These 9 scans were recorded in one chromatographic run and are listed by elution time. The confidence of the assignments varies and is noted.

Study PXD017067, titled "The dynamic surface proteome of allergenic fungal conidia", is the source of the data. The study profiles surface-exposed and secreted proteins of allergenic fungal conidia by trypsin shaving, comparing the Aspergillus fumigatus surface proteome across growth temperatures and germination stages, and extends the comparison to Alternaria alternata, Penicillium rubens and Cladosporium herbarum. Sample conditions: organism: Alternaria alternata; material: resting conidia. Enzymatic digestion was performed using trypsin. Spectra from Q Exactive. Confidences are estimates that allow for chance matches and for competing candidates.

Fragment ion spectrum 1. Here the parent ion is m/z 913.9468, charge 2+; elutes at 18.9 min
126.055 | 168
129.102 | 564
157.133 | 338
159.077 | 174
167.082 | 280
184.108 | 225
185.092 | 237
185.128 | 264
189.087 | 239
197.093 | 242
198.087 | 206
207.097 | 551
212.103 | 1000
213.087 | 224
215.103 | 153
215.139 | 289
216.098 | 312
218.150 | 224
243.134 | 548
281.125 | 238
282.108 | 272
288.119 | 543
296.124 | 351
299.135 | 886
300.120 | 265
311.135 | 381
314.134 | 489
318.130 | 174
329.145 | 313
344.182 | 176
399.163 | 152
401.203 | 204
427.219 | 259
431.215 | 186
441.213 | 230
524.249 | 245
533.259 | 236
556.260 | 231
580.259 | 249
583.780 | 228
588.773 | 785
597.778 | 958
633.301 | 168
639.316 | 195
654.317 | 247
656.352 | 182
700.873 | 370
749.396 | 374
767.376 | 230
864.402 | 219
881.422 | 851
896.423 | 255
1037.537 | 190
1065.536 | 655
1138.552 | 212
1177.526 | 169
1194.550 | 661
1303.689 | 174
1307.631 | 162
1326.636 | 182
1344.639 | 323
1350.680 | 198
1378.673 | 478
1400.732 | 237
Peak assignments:
207.097: y2
1344.639: y12
185.128: b2
1065.536: b10
1378.673: b13
189.087: y2-H2O
318.130: y3-H2O
431.215: y4-H2O
1326.636: y12-H2O
157.133: a2
1350.680: a13
Match: IAPNSPSRQNPSEIETS
Confidence in the match: 85%
Competing matches: something unlisted (15%)
Cleavages seen: 5 of 16
Specificity: one end was not made by the enzyme

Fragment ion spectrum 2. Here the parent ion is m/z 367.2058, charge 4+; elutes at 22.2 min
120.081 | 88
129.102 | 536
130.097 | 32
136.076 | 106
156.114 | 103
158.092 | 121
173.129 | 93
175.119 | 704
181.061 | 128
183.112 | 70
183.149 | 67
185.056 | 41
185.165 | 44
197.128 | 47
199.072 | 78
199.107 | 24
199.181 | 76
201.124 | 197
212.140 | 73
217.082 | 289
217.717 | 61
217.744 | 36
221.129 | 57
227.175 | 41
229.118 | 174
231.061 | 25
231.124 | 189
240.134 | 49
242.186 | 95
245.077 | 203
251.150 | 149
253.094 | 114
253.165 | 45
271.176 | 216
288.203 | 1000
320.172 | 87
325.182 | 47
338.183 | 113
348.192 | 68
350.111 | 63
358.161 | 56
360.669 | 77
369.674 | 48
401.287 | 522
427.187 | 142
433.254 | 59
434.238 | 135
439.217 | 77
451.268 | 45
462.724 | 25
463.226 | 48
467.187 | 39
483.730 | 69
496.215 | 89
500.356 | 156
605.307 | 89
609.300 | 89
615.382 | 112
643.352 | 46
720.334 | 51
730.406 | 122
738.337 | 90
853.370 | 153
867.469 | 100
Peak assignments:
175.119: y1
288.203: y2
401.287: y3
500.356: y4
615.382: y5
730.406: y6
867.469: y7
434.238: y7++
229.118: b2
358.161: b3
483.730: b8++
158.092: y1-NH3
271.176: y2-NH3
201.124: a2
199.181: int IL-CO
217.082: int DE-CO
227.175: int IL
231.061: int DD
242.186: int LK
245.077: int DE
253.094: int HD
467.187: int HDDV
496.215: int KHDD
Match: IDELKHDDVILR
Confidence in the match: 50%
Competing matches: IDELKHDDVLLR (50%)
Mass alone cannot separate the I and L versions.

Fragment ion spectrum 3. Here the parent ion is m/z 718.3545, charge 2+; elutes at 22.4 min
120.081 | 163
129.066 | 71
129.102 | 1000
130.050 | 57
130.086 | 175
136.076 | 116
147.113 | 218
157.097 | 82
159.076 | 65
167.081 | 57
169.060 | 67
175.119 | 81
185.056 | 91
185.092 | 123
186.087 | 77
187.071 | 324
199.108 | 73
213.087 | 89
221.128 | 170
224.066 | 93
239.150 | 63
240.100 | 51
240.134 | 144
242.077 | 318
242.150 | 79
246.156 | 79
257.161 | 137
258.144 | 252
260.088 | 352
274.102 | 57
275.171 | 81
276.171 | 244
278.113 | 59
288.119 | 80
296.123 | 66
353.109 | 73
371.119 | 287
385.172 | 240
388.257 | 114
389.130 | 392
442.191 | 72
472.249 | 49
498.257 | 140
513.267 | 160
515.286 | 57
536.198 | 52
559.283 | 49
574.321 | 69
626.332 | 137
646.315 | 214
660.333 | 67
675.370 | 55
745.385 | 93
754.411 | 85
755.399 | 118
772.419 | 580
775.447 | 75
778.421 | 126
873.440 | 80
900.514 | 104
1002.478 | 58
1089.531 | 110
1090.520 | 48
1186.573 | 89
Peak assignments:
147.113: y1
275.171: y2
388.257: y3
574.321: y5
675.370: y6
772.419: y7
900.514: y8
260.088: b3
389.130: b4
536.198: b5
129.102: y1-H2O
130.086: y1-NH3
257.161: y2-H2O
258.144: y2-NH3
754.411: y7-H2O
755.399: y7-NH3
515.286: y9-H2O++
185.056: b2-H2O
242.077: b3-H2O
371.119: b4-H2O
274.102: int SGE
288.119: int TGE
385.172: int PTGE
498.257: int PTGEL
120.081: immonium F
Match: [Formyl]-SSGEFKPTGELQK
Confidence in the match: 90%
Competing matches: none
Cleavages seen: 9 of 12

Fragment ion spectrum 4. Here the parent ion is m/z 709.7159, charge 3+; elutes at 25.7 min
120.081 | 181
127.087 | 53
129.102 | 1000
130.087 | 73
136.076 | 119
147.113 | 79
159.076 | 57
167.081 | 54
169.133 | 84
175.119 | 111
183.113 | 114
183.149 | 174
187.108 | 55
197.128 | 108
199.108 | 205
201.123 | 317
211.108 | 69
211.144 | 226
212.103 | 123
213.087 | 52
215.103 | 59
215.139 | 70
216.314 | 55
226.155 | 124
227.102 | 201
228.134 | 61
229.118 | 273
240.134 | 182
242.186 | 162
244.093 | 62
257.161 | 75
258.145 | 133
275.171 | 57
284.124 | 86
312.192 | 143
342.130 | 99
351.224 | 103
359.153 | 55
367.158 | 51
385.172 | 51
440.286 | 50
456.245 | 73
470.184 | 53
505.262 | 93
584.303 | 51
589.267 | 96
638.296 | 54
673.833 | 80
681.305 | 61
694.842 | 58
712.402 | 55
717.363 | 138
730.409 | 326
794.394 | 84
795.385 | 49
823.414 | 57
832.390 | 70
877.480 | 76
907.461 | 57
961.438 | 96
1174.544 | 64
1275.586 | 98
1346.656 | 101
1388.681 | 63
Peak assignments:
147.113: y1
275.171: y2
505.262: y4
730.409: y6
877.480: y7
1346.656: y11
673.833: y11++
229.118: b2
129.102: y1-H2O
130.087: y1-NH3
257.161: y2-H2O
258.145: y2-NH3
712.402: y6-H2O
211.108: b2-H2O
201.123: a2
312.192: int PLT
342.130: int PED
440.286: int KPLT
456.245: int PKTE
584.303: int PKTEQ
120.081: immonium F
Match: EVLKPLTPEDQFPKTEQK
Confidence in the match: 90%
Competing matches: none
Cleavages seen: 7 of 17
Specificity: one end was not made by the enzyme

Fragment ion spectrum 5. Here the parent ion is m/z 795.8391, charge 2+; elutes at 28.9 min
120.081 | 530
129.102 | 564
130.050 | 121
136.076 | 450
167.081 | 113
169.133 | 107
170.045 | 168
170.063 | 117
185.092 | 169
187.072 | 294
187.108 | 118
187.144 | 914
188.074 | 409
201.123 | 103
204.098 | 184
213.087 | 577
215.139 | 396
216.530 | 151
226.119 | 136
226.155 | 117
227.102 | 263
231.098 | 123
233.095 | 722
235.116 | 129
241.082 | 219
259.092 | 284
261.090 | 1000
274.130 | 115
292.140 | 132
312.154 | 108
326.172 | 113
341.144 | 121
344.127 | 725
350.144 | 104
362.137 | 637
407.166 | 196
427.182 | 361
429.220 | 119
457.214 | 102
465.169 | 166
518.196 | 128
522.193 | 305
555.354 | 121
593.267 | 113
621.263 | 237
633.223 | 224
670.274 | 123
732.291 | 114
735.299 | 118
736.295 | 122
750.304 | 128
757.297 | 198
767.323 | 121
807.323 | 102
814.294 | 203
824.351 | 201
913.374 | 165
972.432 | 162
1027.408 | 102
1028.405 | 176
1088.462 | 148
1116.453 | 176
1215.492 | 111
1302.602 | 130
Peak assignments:
204.098: y2
670.274: y6
1116.453: y10
261.090: b2
362.137: b3
767.323: b6
824.351: b7
187.072: y2-NH3
750.304: y7-NH3
807.323: y8-NH3
344.127: b3-H2O
457.214: b4-H2O
233.095: a2
292.140: int GPH
350.144: int PHD
407.166: int GPHD
465.169: int PHDD
136.076: immonium Y
Match: METLYEGPHDDVNA
Confidence in the match: 99%
Competing matches: none
Cleavages seen: 7 of 13
Specificity: one end was not made by the enzyme

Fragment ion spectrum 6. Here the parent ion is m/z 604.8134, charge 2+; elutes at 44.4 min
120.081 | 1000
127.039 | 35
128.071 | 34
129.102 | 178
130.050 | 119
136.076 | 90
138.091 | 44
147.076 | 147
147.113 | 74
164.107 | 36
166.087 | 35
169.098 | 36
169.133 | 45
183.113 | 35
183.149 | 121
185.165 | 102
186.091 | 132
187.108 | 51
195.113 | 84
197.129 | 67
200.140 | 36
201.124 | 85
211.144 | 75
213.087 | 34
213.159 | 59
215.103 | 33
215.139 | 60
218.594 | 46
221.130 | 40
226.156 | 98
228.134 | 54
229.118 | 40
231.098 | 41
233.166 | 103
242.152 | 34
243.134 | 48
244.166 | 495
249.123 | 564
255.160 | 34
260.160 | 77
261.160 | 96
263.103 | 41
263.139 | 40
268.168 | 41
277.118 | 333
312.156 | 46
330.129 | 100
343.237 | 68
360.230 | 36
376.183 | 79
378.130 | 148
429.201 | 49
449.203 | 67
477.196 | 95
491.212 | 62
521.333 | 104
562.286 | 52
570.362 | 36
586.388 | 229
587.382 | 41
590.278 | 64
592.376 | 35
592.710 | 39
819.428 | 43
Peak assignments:
147.113: y1
244.166: y2
343.237: y3
819.428: y7
277.118: b2
129.102: y1-H2O
226.156: y2-H2O
249.123: a2
330.129: int DDV
378.130: int FDD
429.201: int DDVV
477.196: int FDDV
491.212: int LFDD
120.081: immonium F
Match: FELFDDVVPK
Confidence in the match: 99%
Competing matches: none
Cleavages seen: 5 of 9
Specificity: one end was not made by the enzyme

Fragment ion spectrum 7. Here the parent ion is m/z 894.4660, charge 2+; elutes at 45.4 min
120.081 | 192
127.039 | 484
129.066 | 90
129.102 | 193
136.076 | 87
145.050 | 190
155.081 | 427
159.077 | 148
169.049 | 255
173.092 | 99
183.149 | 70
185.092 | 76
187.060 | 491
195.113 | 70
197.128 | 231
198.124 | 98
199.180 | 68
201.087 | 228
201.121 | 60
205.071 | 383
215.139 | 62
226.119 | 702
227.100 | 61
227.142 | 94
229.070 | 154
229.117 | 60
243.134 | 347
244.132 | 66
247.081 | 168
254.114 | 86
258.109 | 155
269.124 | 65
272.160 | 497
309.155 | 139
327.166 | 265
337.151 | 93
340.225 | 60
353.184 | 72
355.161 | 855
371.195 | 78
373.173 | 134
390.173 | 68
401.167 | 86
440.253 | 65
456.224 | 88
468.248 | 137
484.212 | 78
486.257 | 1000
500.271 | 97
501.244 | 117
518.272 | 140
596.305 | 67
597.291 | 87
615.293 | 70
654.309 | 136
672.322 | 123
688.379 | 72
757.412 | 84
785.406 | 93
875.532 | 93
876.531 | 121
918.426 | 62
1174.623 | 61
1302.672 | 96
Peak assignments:
486.257: y5
159.077: b2
272.160: b3
500.271: b5
615.293: b6
672.322: b7
785.406: b8
1174.623: b11
1302.672: b12
243.134: y2-H2O
371.195: y4-H2O
468.248: y5-H2O
596.305: y6-H2O
597.291: b6-H2O
654.309: b7-H2O
757.412: a8
226.119: int PGA
258.109: int GAE
355.161: int PGAE
401.167: int LDDG
518.272: int KNFQ
120.081: immonium F
Match: TGLLDDGIKNFQPGAEI
Confidence in the match: 99%
Competing matches: none
Cleavages seen: 8 of 16
Specificity: one end was not made by the enzyme

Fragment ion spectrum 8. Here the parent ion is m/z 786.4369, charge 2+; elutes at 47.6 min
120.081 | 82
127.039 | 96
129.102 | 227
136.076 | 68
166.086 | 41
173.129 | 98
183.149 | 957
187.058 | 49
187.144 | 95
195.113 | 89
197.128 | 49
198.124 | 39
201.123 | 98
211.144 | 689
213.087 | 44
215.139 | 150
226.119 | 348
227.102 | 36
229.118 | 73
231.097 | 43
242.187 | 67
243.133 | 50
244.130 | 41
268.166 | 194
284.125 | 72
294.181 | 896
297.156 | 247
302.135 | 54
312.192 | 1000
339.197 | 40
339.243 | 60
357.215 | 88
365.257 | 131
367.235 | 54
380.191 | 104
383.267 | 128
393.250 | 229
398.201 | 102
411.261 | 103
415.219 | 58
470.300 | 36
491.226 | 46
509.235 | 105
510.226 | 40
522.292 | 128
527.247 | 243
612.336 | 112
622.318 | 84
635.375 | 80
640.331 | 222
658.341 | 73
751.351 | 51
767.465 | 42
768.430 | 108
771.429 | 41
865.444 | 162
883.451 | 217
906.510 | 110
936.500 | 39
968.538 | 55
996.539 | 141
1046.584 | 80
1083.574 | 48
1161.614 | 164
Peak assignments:
166.086: y1
522.292: y4
635.375: y5
936.500: y8
1161.614: y10
211.144: b2
312.192: b3
411.261: b4
294.181: b3-H2O
393.250: b4-H2O
183.149: a2
383.267: a4
173.129: int TV-CO
187.144: int IT-CO
197.128: int VP
198.124: int PQ-CO
201.123: int TV
213.087: int TE-H2O
215.139: int IT
226.119: int PQ
229.118: int DL
231.097: int TE
242.187: int LK
243.133: int EL
244.130: int KD
284.125: int ATE-H2O
297.156: int PQA
302.135: int ATE
357.215: int LKD
398.201: int PQAT
415.219: int ATEL
470.300: int LKDL
527.247: int PQATE
640.331: int PQATEL
120.081: immonium F
Match: PITVPQATELKDLF
Confidence in the match: 99%
Competing matches: none
Cleavages seen: 7 of 13
Specificity: one end was not made by the enzyme

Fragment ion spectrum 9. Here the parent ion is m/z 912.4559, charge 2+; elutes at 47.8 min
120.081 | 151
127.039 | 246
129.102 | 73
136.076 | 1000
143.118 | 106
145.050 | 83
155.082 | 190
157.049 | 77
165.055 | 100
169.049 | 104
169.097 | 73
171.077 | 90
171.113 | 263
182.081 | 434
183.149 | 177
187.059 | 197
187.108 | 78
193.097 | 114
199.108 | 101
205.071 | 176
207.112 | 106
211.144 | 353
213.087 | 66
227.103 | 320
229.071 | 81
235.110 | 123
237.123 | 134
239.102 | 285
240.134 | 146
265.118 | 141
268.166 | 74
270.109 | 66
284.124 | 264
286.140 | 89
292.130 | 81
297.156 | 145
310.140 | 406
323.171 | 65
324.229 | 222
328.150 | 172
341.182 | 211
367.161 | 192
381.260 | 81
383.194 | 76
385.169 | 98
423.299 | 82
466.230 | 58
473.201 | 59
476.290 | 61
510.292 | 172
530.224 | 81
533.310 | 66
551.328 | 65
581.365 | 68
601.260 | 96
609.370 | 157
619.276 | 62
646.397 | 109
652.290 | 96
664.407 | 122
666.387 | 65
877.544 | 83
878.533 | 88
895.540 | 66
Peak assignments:
182.081: y1
239.102: y2
310.140: y3
473.201: y4
171.113: b2
292.130: y3-H2O
240.134: b3-H2O
341.182: b4-H2O
664.407: b7-H2O
143.118: a2
284.124: int GPE
286.140: int STP
324.229: int PLI
328.150: int PET
383.194: int EVGP
385.169: int GPET
510.292: int PLIGE
619.276: int PETYAG
136.076: immonium Y
Match: VASTPLIGEVGPETYAGY
Confidence in the match: 90%
Competing matches: none
Cleavages seen: 5 of 17
Specificity: one end was not made by the enzyme